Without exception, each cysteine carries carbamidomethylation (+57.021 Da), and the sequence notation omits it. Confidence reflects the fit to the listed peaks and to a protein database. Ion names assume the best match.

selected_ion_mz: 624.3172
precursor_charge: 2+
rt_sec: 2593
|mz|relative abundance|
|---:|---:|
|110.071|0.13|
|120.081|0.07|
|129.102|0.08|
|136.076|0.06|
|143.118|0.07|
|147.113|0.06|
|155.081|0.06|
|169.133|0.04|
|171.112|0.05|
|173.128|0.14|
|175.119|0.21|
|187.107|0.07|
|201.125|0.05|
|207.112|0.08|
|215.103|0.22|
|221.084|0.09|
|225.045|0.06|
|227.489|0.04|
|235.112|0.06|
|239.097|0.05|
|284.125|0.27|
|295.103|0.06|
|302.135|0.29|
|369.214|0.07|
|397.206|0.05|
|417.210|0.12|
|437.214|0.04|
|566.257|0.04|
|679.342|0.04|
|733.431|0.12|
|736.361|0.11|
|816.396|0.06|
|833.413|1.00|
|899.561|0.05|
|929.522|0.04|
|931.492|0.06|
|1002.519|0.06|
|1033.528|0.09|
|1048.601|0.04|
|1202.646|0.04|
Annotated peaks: 120.08 imm F; 143.12 int GL-CO; 155.08 int PG; 171.11 int GL; 173.13 int SI-CO; 175.12 y1; 187.11 a2; 201.13 int SI; 215.10 b2; 284.13 b3-H2O; 302.14 b3; 397.21 b4-H2O; 417.21 y7^2; 437.21 y3; 566.26 y4; 679.34 y5; 736.36 y6; 816.40 y7-NH3; 833.41 y7; 1033.53 y9
Peptide: VDSIPGLEFDR 99%
Chemical formula: C55H86N14O19
Monoisotopic mass: 1246.6194 Da
Precursor error: +0.4 ppm
Intensity explained: 71%
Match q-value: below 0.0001
Measured neutral mass: 1246.620 Da
Order not fixed by the main ion series: V1-D2, F9-D10

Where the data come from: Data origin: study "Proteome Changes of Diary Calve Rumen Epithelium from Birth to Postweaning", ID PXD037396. The specimen is from Bos taurus. Sample details: strain: Holstein; material: rumen epithelium. The sample was digested using trypsin. The spectra come from Q Exactive HF, and fragmentation was by HCD.